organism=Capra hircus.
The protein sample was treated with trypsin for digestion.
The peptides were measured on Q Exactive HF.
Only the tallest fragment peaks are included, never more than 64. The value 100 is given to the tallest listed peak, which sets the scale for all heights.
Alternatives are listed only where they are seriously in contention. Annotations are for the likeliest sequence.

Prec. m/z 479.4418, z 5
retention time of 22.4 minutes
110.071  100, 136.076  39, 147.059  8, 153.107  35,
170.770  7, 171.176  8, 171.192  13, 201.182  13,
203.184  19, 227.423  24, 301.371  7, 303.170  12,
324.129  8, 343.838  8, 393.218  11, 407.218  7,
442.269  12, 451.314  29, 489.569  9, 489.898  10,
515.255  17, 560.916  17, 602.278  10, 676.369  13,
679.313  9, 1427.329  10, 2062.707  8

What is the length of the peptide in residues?
The peptide has 15 residues.

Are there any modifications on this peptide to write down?
Yes, report an iTRAQ 8-plex tag on the N-terminus, propionamide on C7 and an iTRAQ 8-plex tag on K15.

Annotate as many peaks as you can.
{"110.071": "imm. H", "136.076": "imm. Y", "303.170": "b2²⁺", "324.129": "internal-HAD", "343.838": "b6³⁺", "407.218": "b4²⁺", "442.269": "b1", "451.314": "y1", "515.255": "b6²⁺", "560.916": "b12³⁺", "602.278": "b7²⁺", "676.369": "b3", "679.313": "b9²⁺"}

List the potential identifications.
[iTRAQ8plex]-HYAHTDC[Propionamide]PGHADYVK[iTRAQ8plex]
How sure: probable, 90%

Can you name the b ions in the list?
b1, b2, b3, b4, b6, b7, b9 and b12.

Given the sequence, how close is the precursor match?
Expected m/z 479.4442; deviation -4.9 ppm.